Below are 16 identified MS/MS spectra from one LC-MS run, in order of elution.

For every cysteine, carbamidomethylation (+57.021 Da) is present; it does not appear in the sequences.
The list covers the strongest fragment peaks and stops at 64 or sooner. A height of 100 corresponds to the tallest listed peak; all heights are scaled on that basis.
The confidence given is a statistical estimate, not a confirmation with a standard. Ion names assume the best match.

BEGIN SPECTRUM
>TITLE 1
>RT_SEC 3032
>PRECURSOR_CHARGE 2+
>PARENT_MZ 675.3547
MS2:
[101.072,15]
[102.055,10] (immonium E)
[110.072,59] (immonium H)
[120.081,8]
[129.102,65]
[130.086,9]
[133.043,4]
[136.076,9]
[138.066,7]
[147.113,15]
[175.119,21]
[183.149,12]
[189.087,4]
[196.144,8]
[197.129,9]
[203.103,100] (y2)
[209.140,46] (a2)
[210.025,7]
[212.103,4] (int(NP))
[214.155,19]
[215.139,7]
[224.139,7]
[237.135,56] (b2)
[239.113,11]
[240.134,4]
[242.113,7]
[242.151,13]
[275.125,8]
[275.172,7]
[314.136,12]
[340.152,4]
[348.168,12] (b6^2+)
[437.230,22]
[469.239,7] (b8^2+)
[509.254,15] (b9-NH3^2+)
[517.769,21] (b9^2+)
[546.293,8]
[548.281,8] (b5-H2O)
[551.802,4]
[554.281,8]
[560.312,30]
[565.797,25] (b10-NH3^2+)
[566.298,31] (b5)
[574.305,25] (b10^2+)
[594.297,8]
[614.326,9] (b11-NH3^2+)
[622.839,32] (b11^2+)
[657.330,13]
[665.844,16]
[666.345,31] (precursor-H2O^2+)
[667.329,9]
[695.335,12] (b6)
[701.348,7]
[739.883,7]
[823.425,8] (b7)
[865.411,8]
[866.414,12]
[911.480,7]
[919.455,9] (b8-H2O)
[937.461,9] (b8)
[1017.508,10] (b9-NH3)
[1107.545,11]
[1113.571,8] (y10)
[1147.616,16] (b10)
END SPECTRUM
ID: HVETVEKNPLPS
Confidence: near certain
Molecular formula: C59H96N16O20; Calculated monoisotopic mass: 1348.6987 Da; Share of listed intensity explained: 55%; Order not shown by the fragments: H1-V2, E3-V5

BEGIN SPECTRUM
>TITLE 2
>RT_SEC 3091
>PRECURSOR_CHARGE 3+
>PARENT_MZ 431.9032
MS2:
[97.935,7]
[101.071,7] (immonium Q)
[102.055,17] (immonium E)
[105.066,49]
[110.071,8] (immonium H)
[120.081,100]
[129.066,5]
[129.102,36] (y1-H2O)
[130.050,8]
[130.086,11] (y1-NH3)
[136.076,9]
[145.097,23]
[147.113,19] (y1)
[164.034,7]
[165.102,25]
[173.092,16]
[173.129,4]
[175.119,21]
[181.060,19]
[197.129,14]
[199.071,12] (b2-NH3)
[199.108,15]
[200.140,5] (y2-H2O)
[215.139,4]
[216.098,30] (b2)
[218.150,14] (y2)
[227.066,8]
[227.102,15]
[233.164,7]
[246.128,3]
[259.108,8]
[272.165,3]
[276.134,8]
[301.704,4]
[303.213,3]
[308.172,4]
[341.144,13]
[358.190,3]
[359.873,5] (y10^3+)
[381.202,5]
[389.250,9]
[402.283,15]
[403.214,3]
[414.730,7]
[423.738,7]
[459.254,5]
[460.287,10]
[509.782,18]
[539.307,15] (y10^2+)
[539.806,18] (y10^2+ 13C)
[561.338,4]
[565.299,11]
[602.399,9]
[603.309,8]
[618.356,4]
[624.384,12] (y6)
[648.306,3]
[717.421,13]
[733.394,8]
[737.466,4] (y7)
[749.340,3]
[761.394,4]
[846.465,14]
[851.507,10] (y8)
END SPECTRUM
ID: SQPENIGHLVAK picked at isotope +1
Confidence: near certain
Molecular formula: C56H93N17O18; Calculated monoisotopic mass: 1291.6884 Da; Share of listed intensity explained: 28%; Order not shown by the fragments: S1-Q2, P3-E4, G7-V10

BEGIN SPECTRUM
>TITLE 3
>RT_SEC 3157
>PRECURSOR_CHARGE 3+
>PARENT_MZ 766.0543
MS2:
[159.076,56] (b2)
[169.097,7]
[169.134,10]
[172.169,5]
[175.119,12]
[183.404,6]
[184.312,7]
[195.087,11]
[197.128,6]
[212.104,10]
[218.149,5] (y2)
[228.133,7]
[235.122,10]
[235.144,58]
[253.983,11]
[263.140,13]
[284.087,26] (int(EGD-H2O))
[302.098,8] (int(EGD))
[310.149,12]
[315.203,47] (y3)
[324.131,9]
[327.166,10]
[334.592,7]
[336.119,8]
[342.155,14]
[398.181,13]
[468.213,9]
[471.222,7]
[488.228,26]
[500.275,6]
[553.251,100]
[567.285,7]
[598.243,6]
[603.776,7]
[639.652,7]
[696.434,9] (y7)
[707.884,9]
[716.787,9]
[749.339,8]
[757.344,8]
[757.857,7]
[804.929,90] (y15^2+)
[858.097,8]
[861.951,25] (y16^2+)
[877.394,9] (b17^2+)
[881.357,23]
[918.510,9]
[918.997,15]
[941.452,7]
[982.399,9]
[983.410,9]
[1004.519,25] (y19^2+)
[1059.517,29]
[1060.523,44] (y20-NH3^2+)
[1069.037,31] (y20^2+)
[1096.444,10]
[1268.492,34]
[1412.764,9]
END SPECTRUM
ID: SAEGDLNPVQESEDKGPVKPAK picked at isotope +1
Confidence: very likely
Molecular formula: C97H159N27O37; Calculated monoisotopic mass: 2294.1390 Da; Share of listed intensity explained: 38%; Order not shown by the fragments: S1-A2, G4-L6, P8-K15, G16-P17, V18-K19, A21-K22

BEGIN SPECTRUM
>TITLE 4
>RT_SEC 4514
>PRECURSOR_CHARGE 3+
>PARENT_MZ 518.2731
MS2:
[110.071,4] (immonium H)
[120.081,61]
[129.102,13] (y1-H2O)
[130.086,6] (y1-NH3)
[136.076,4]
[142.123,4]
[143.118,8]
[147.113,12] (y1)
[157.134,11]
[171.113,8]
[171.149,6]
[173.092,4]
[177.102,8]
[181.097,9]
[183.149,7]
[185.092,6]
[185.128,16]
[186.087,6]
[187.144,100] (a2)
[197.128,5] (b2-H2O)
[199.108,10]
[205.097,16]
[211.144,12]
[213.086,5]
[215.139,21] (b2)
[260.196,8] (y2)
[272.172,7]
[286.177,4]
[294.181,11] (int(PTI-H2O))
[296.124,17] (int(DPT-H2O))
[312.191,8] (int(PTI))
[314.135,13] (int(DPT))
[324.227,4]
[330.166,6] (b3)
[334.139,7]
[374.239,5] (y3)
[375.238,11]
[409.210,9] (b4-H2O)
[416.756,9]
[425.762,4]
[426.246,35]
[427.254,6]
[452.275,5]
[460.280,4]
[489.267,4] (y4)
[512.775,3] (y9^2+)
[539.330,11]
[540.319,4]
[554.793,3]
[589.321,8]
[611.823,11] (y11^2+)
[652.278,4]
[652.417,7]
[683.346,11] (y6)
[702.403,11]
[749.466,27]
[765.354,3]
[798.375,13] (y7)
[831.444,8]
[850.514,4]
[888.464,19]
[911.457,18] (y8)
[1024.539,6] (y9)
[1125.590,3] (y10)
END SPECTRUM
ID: TLDPTILDGHDNLK picked at isotope +1
Confidence: near certain
Molecular formula: C67H110N18O24; Calculated monoisotopic mass: 1550.7940 Da; Share of listed intensity explained: 43%; Order not shown by the fragments: T1-L2, G9-H10

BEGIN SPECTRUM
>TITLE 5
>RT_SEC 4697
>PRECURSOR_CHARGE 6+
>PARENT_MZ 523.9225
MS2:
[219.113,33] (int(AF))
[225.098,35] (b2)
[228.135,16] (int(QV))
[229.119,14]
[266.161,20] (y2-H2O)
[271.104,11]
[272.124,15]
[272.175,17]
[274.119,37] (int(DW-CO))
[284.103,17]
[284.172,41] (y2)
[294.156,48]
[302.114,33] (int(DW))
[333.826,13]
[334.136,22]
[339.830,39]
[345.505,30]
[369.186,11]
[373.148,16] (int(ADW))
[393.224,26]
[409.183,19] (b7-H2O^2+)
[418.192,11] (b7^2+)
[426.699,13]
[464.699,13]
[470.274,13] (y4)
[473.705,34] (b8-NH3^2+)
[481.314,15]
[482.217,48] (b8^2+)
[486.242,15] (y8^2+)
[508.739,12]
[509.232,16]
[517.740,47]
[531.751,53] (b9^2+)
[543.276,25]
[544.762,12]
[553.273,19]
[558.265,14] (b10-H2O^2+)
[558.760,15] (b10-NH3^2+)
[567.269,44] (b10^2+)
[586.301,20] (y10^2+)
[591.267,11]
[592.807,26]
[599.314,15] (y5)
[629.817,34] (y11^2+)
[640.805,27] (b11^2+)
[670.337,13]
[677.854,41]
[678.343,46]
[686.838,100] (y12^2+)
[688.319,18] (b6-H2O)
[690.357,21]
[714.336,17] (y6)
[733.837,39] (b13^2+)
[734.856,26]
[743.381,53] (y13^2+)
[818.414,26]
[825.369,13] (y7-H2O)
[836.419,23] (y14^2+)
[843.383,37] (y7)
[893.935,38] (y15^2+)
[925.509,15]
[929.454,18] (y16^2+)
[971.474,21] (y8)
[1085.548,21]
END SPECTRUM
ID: HSHSKEEQVAFADWINSSLKEDESVHK picked at isotope +1
Confidence: near certain
Molecular formula: C136H205N39O47; Calculated monoisotopic mass: 3136.4850 Da; Share of listed intensity explained: 59%; Order not shown by the fragments: H1-S2, H3-E7, S18-L19, S24-V25, H26-K27

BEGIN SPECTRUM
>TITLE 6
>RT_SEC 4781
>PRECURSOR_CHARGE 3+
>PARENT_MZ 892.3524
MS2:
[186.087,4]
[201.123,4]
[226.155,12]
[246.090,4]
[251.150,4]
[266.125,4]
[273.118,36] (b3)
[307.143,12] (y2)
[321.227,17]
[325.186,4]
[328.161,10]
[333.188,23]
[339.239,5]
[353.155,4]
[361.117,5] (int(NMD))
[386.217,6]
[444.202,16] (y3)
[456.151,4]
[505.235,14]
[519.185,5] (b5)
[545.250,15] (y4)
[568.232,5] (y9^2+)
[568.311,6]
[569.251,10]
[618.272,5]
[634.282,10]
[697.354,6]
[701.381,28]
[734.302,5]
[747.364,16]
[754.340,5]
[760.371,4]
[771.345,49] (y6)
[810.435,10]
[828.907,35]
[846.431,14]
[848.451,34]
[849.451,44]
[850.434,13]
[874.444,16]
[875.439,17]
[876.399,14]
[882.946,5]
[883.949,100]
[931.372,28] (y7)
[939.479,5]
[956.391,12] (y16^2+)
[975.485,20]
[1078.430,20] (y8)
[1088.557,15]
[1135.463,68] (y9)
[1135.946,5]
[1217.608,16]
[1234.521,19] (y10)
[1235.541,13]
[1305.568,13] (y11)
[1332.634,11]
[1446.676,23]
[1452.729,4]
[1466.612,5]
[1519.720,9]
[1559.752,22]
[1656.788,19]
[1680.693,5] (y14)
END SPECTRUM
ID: SANMDGWCATNCAVGFCPETHCK picked at isotope +2
Confidence: near certain
Molecular formula: C108H161N33O37S5; Calculated monoisotopic mass: 2672.0335 Da; Share of listed intensity explained: 31%; Order not shown by the fragments: S1-N3, M4-D5, G6-W7, C8-A9, T10-C12, P18-E19, C22-K23

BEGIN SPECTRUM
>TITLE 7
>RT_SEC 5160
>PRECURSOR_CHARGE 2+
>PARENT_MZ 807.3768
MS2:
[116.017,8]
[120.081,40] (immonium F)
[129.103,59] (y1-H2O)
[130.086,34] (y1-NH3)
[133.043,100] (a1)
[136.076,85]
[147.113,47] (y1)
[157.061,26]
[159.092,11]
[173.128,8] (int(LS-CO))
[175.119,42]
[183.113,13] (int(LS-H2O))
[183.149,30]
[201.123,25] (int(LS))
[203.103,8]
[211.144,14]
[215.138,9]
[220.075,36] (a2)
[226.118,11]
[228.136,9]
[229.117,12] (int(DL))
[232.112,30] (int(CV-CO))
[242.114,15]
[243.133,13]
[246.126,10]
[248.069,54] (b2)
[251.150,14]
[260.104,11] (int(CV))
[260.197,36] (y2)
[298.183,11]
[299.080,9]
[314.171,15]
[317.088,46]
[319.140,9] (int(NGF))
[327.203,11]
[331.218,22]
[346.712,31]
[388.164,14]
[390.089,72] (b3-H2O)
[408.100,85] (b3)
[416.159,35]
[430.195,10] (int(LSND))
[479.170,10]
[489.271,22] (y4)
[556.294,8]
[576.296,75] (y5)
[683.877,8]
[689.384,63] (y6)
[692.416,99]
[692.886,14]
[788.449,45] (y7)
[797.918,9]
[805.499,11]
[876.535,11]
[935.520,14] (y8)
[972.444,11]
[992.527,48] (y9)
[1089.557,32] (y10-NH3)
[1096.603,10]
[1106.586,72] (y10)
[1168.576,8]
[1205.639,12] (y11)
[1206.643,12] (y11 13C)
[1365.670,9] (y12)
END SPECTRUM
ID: CSCVNGFVLSNDLK picked at isotope +1
Confidence: near certain
Molecular formula: C67H109N19O23S2; Calculated monoisotopic mass: 1611.7385 Da; Share of listed intensity explained: 61%; Order not shown by the fragments: C1-S2, N11-D12

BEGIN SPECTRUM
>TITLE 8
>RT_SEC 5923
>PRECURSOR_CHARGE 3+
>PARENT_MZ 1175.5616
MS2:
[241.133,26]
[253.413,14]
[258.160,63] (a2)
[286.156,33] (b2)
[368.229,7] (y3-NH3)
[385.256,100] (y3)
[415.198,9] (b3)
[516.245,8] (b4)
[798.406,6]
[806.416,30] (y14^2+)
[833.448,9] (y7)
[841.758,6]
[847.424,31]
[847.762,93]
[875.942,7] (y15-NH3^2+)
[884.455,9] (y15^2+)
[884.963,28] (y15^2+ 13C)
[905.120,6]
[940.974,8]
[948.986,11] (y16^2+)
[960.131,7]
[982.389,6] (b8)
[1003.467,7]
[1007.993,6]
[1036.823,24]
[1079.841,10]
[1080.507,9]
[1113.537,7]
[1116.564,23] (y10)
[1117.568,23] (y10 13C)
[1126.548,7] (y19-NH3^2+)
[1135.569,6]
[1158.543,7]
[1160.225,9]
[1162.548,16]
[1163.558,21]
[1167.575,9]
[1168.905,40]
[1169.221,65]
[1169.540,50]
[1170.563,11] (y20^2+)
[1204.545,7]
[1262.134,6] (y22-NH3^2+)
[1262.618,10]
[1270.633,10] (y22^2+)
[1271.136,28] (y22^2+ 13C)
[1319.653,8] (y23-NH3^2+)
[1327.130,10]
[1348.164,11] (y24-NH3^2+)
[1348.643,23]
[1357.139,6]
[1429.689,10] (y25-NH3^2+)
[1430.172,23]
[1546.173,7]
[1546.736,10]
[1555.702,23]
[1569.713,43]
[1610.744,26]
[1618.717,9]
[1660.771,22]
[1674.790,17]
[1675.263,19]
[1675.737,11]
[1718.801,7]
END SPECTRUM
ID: WVETMYGDTVAWGEERPNQRPGETFAEPLR picked at isotope +3
Confidence: very likely
Molecular formula: C156H229N43O49S; Calculated monoisotopic mass: 3520.6470 Da; Share of listed intensity explained: 38%; Order not shown by the fragments: W1-V2, M5-D8, T9-V10, A11-E14, P17-R20, P21-E23, T24-E27, P28-R30

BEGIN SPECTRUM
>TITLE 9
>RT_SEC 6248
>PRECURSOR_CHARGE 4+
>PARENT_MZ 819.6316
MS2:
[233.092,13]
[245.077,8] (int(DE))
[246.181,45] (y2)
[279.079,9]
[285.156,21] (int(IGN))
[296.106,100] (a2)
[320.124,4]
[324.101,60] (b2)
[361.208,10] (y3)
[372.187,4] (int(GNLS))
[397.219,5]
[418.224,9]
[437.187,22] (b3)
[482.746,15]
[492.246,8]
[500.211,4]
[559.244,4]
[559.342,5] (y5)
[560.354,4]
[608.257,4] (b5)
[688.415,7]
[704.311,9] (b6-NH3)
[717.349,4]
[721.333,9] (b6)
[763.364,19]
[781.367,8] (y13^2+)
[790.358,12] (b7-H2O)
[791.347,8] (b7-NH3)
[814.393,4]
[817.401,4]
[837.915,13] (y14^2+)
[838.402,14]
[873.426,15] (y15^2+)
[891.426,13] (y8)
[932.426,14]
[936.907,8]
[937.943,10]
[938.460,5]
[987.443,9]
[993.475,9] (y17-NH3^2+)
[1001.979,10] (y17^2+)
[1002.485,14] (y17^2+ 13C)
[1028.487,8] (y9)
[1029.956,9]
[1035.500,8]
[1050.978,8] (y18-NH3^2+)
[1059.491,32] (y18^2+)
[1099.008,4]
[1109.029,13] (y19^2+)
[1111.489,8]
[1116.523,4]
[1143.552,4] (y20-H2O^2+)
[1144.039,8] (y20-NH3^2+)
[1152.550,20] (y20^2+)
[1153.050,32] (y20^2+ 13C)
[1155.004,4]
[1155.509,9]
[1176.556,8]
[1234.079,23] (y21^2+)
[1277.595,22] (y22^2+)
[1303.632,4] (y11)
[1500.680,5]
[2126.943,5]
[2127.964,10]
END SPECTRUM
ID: CYIGNLSYSVDEQALEEKFHGCDVVDVK picked at isotope +1
Confidence: near certain
Molecular formula: C142H216N36O49S2; Calculated monoisotopic mass: 3273.4958 Da; Share of listed intensity explained: 70%; Order not shown by the fragments: C1-Y2, G4-N5, E12-Q13, K18-F19, G21-D23, V27-K28

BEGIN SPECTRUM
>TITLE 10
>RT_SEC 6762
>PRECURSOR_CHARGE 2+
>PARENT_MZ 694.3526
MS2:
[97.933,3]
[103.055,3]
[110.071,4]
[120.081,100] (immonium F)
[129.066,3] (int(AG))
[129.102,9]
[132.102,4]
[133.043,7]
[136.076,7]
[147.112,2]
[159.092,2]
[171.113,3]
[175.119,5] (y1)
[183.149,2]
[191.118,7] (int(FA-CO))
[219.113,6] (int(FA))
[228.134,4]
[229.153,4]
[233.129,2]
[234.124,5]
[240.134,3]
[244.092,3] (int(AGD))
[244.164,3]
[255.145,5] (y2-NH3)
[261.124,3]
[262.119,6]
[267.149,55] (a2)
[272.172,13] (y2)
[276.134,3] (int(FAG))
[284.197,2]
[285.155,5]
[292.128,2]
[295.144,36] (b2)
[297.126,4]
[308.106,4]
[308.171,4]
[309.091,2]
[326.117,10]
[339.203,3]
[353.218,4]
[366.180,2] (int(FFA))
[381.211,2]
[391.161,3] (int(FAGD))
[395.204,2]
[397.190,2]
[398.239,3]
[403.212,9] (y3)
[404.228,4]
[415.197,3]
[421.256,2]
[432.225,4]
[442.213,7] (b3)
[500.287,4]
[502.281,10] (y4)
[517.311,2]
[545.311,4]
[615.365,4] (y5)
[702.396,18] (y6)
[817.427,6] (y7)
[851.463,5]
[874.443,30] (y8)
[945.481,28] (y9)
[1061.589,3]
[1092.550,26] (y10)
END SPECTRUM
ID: FFFAGDSIVMPR picked at isotope +1
Confidence: near certain
Molecular formula: C66H95N15O16S; Calculated monoisotopic mass: 1385.6802 Da; Share of listed intensity explained: 71%; Order not shown by the fragments: none

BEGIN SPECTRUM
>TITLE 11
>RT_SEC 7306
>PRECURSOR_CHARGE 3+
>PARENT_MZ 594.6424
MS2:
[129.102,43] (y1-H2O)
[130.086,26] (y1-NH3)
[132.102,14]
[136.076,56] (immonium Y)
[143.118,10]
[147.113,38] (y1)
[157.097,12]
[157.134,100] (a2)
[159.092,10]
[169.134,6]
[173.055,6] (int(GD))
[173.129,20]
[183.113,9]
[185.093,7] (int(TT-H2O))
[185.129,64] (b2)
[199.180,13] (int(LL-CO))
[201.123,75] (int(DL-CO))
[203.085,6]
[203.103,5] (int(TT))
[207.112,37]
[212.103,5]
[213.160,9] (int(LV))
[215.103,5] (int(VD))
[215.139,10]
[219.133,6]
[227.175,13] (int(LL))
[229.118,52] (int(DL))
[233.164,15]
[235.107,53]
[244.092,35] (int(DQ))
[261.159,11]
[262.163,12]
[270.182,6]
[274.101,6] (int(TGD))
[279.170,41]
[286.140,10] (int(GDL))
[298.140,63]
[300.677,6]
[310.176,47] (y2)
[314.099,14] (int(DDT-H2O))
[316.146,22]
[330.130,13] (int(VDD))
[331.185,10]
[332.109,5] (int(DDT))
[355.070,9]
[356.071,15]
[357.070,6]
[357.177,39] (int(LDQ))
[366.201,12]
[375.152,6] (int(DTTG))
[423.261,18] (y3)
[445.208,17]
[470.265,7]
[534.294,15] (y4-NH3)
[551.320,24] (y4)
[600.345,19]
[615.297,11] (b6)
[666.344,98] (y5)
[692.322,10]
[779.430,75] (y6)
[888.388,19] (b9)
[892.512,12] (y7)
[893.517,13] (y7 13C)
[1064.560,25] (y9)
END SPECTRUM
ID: ALVDDTTGDLLDQLYK picked at isotope +2
Confidence: near certain
Molecular formula: C78H126N18O29; Calculated monoisotopic mass: 1778.8938 Da; Share of listed intensity explained: 68%; Order not shown by the fragments: A1-L2, V3-T6, G8-D9

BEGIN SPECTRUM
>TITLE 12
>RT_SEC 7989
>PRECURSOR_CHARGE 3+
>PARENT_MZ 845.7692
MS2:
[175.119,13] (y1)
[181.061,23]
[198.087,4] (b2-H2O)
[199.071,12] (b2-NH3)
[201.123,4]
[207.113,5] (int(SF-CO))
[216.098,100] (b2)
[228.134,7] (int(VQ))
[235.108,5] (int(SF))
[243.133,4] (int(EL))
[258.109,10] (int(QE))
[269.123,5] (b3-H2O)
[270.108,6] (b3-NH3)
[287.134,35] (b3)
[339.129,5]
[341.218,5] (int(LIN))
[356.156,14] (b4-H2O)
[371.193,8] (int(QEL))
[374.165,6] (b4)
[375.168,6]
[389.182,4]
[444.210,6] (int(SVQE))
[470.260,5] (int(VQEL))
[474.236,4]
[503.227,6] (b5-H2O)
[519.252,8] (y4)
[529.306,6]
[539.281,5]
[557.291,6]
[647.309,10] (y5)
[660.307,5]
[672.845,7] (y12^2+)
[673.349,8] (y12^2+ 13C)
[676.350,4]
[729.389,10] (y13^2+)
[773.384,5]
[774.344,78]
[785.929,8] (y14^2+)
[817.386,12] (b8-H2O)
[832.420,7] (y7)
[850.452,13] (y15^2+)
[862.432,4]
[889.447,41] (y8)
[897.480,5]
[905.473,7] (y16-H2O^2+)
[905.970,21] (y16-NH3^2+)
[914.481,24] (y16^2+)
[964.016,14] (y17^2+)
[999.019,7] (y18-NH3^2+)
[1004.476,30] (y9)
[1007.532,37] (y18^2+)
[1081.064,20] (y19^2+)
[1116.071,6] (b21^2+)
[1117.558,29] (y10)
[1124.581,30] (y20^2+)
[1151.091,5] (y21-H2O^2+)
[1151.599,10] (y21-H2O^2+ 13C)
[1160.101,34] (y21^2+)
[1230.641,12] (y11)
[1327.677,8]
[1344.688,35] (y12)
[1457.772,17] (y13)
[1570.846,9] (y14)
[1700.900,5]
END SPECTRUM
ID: SQASFSVQELINLLDGGKQNTER picked at isotope +1
Confidence: near certain
Molecular formula: C107H176N32O39; Calculated monoisotopic mass: 2533.2772 Da; Share of listed intensity explained: 80%; Order not shown by the fragments: S1-Q2, G17-K18, N20-T21

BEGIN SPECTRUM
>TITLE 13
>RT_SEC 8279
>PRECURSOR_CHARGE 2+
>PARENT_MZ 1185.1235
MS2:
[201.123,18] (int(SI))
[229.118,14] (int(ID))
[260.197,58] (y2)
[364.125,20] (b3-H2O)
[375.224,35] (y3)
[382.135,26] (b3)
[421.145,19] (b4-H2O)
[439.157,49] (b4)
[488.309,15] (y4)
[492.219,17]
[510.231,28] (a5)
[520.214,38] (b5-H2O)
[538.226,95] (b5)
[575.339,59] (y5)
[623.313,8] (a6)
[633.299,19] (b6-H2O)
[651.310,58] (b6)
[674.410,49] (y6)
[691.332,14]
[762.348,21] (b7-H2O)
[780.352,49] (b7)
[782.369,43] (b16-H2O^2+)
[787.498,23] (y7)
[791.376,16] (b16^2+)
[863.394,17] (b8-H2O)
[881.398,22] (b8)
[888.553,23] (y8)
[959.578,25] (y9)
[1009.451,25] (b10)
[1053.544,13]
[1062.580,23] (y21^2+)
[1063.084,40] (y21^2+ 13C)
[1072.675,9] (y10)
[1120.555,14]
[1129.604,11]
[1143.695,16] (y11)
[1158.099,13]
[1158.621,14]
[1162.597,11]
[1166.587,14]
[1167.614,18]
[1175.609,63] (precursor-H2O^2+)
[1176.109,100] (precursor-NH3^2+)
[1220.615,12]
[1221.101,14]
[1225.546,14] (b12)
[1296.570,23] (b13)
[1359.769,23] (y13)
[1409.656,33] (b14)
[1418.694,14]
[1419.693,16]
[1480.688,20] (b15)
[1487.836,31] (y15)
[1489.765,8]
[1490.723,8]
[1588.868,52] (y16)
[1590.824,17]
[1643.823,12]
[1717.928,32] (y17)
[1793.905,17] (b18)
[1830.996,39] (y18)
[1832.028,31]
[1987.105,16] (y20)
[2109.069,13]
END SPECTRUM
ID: EDHGVLETGASEALATIVSIDLK picked at isotope +1
Confidence: near certain
Molecular formula: C102H170N26O38; Calculated monoisotopic mass: 2367.2169 Da; Share of listed intensity explained: 83%; Order not shown by the fragments: E1-D2, G9-A10, S11-E12, L22-K23

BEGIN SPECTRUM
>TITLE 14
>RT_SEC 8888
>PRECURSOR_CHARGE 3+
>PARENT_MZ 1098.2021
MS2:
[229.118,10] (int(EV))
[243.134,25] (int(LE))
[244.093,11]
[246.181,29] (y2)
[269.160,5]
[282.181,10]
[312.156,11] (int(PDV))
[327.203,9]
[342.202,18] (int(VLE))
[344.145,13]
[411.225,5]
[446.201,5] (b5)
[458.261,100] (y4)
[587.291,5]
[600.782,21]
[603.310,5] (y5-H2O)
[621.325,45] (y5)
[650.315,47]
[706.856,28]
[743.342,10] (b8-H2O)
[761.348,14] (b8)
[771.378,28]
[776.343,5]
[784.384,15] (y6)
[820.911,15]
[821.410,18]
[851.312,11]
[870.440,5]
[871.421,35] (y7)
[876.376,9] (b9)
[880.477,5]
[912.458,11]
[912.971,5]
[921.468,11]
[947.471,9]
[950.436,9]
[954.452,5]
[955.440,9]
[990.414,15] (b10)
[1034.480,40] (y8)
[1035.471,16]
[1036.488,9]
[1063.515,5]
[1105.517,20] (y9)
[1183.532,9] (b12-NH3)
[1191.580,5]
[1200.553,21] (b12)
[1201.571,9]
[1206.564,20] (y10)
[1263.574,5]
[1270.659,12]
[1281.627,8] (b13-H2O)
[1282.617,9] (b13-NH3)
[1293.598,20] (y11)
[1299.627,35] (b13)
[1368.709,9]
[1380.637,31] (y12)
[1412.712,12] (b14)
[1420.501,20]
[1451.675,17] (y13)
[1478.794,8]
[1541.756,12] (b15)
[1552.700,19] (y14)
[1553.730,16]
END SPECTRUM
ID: GVGMTTDVDNPLVLEVVTASSTAYSYYPDVK picked at isotope +1
Confidence: near certain
Molecular formula: C146H227N33O51S; Calculated monoisotopic mass: 3290.5904 Da; Share of listed intensity explained: 60%; Order not shown by the fragments: G1-T5, T6-V8, P11-L12, P28-D29, V30-K31

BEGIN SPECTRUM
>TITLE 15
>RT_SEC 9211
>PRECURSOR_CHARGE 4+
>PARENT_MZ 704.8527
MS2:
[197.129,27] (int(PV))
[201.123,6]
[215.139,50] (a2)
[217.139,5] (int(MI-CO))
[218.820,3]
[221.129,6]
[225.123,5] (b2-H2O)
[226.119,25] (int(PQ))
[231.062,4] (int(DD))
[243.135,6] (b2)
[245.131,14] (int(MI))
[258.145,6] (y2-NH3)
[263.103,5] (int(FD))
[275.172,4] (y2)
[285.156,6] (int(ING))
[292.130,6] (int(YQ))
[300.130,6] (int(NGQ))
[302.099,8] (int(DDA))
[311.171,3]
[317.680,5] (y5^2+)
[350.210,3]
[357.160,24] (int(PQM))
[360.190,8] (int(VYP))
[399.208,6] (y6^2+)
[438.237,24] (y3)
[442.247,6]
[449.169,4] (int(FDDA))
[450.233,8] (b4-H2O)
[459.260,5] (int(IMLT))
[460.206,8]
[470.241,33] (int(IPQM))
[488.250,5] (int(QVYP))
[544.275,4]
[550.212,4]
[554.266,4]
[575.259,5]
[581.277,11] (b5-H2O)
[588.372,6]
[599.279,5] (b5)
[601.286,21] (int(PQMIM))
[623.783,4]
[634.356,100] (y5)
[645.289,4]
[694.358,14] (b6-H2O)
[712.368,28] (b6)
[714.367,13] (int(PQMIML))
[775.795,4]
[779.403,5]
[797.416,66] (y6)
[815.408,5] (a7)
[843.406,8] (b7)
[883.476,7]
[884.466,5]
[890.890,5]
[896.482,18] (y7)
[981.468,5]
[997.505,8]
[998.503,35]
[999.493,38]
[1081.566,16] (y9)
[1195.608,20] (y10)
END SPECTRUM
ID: EIPQMIMLTFDDAINGQVYPVYQK picked at isotope +3
Confidence: very likely
Alternatives: EIPQMIMLTFDDAIN[Deamidated]GQVYPVYQK picked at isotope +2 (long shot)
Molecular formula: C128H197N29O38S2; Calculated monoisotopic mass: 2812.3816 Da; Share of listed intensity explained: 78%; Order not shown by the fragments: E1-I2, P3-M5, L8-I14, G16-Q17, P20-V21, Q23-K24

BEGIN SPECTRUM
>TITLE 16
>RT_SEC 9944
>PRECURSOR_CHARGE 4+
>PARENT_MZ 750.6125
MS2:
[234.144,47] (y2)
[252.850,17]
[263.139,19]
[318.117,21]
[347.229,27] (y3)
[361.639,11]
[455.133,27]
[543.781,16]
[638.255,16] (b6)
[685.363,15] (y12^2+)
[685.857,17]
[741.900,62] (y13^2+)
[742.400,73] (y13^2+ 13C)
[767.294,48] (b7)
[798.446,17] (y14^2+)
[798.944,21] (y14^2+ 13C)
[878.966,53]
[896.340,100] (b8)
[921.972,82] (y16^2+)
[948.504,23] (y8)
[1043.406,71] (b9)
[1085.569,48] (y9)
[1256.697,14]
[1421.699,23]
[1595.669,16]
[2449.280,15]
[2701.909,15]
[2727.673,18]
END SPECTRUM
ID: GHQEDAEEFLSCLLNGIHEEMIVLSK picked at isotope +1
Confidence: very likely
Molecular formula: C129H204N34O44S2; Calculated monoisotopic mass: 2997.4212 Da; Share of listed intensity explained: 70%; Order not shown by the fragments: G1-A6, S11-C12, N15-I17, E19-V23, S25-K26

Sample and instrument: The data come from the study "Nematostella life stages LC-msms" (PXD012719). This one is from Nematostella vectensis. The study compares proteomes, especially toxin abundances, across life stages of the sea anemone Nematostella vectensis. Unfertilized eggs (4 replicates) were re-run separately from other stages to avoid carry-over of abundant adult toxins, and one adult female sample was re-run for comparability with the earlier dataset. Digestion: trypsin. For these measurements the instrument was Q Exactive and fragmentation was done by HCD.